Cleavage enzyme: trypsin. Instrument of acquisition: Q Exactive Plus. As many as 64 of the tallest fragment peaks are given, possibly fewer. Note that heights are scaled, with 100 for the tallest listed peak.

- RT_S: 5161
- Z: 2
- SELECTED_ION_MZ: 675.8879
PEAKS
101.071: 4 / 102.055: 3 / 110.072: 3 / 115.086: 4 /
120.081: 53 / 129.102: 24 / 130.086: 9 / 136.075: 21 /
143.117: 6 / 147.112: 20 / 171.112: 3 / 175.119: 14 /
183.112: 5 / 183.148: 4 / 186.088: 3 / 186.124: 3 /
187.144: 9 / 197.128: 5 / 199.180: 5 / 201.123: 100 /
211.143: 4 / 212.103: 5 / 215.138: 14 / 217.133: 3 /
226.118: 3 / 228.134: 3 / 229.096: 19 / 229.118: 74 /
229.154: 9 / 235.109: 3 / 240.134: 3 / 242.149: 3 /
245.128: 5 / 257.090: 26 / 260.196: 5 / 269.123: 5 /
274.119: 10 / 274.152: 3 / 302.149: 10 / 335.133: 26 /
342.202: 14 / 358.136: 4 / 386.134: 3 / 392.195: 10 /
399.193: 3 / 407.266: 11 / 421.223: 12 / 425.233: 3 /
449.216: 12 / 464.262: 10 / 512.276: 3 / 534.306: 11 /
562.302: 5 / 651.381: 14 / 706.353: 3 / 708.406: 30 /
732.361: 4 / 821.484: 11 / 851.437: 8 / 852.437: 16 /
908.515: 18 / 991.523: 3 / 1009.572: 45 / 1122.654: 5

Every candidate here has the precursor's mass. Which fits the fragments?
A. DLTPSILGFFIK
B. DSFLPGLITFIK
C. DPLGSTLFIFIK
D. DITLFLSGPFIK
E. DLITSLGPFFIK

E (DLITSLGPFFIK).

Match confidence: firm
Interpreted peaks: y1 at 147.112, y2 at 260.196, y3 at 407.266, y5 at 651.381, y6 at 708.406, y7 at 821.484, y8 at 908.515, y9 at 1009.572, y10 at 1122.654, b2 at 229.118, b3 at 342.202, y1-H2O at 129.102, y1-NH3 at 130.086, b4-H2O at 425.233, b5-H2O at 512.276, a2 at 201.123, LG-CO internal at 143.117, LG internal at 171.112, IT-CO internal at 187.144, IT-H2O internal at 197.128, IT internal at 215.138, PF-CO internal at 217.133, PF internal at 245.128, GPF internal at 302.149, PFF internal at 392.195, GPFF internal at 449.216, immonium F at 120.081